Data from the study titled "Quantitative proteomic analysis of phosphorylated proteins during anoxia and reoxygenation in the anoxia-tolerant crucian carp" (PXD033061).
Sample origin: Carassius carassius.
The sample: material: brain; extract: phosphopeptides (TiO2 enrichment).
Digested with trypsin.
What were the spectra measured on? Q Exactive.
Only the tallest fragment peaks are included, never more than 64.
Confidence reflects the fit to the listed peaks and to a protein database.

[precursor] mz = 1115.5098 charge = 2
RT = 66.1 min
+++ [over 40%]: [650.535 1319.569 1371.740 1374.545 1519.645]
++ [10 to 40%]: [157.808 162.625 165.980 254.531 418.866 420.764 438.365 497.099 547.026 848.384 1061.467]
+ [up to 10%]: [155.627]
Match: LNNQQLEAENEVNNEMANR
Match probability: 0.60
Could also be: something unlisted 0.40
Measured neutral mass: 2229.005 Da
Fragment ions: 848.384 y(7) | 1319.569 y(11) | 1519.645 y(13)